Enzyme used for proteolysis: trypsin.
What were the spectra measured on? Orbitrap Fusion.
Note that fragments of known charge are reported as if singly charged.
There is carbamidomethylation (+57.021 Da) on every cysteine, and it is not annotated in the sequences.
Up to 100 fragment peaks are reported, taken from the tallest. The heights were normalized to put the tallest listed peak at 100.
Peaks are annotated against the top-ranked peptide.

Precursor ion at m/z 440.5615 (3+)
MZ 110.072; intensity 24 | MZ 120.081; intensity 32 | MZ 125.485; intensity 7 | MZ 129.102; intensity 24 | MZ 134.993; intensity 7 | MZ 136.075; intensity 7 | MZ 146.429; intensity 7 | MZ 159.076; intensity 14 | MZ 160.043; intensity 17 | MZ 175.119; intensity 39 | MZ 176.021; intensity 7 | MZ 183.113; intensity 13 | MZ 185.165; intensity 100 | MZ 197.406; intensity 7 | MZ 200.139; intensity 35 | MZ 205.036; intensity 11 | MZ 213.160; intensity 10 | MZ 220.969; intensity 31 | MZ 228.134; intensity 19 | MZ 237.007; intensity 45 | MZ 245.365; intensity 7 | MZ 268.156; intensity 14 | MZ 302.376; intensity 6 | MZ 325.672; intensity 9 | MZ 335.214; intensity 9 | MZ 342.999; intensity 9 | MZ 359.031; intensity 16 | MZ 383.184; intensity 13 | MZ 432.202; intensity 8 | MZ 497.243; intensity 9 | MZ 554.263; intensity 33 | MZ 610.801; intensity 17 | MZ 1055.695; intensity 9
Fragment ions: 120.081 is Imm-F, 175.119 is y1, 185.165 is a2, 200.139 is IN-CO internal, 213.160 is b2, 228.134 is IN internal, 268.156 is y4++, 325.672 is y5++, 383.184 is y6++, 497.243 is y8++, 554.263 is y9++, 610.801 is y10++
Proposed peptide: VINLDDDFGRR
Assignment confidence: almost certain, 99%